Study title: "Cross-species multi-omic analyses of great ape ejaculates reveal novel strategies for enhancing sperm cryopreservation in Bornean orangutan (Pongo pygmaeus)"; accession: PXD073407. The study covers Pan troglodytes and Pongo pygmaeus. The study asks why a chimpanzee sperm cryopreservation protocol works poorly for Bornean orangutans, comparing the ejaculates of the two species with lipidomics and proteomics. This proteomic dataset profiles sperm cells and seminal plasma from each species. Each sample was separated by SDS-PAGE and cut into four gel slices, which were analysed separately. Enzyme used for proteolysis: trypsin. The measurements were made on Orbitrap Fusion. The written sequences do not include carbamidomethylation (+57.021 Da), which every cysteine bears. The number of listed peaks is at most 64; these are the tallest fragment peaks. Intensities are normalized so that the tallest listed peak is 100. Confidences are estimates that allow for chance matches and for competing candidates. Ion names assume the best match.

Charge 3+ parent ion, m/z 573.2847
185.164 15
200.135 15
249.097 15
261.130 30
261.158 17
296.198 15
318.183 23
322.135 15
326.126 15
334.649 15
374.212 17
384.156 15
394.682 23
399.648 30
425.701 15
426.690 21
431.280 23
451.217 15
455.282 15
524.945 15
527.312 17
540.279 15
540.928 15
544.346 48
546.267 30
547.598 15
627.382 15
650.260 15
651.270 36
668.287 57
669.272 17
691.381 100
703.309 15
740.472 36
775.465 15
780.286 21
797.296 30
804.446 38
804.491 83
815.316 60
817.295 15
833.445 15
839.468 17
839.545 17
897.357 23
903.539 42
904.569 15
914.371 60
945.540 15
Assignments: 249.097 b2-NH3 | 261.130 internal-IM(ox) | 261.158 y2 | 318.183 y3 | 326.126 b6-NH3^2 | 334.649 b6^2 | 374.212 internal-IM(ox)L | 399.648 b7-NH3^2 | 527.312 y5-NH3 | 544.346 y5 | 627.382 y6-CH4SO | 650.260 b6-H2O | 668.287 b6 | 691.381 y6 | 740.472 y7-CH4SO | 797.296 b7-H2O | 815.316 b7 | 839.545 y8-CH4SO | 897.357 b8-NH3 | 903.539 y8 | 914.371 b8
Sequences that fit:
* QHSNSNM(ox)VIM(ox)LIGNK - 99%
PTMs: oxidation on M7 and oxidation on M10
Monoisotopic mass: 1716.8287 Da
Mass error: +2.1 ppm
Bond coverage: 7 of 14
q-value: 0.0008
Order not shown by the fragments: Q1-N6, N14-K15